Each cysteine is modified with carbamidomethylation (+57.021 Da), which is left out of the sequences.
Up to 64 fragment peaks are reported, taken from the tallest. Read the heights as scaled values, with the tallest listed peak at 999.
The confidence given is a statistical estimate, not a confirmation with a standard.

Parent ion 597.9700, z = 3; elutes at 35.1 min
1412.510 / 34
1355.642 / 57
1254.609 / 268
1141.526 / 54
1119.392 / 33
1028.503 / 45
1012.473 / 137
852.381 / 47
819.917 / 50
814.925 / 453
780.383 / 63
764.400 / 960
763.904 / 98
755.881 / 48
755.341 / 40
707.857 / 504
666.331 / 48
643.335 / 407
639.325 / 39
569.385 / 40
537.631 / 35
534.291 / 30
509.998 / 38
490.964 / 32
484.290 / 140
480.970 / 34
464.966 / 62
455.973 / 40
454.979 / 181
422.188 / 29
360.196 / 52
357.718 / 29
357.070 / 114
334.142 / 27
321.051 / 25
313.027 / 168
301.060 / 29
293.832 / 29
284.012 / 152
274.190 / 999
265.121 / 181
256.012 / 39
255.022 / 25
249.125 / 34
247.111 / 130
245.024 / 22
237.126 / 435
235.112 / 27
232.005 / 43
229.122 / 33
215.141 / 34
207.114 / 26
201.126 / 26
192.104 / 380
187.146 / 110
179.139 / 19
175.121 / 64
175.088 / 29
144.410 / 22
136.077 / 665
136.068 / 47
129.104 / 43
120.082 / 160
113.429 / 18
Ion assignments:
y1: 175.12
y2: 274.19
y9: 1028.50
y11++: 643.34
y12++: 707.86
y14++: 814.93
b2: 265.12
b6: 764.40
y4-H2O: 484.29
y13-NH3++: 755.88
b2-H2O: 247.11
b3-H2O: 360.20
a2: 237.13
internal-TL-CO: 187.15
internal-ID-CO: 201.13
internal-TL: 215.14
internal-ID: 229.12
imm Y: 136.08
Leading candidate: YTLETRPNQ(deam)EGIDVR (toss-up); else YTLETRPN(deam)QEGIDVR (toss-up)
These differ only in where the modification sits.
Source protein: Insulin-degrading enzyme (IDE, P14735)
Taxon: Homo sapiens

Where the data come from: The sample comes from Homo sapiens. Proteolytic enzyme: trypsin. Method used for fragmentation: HCD.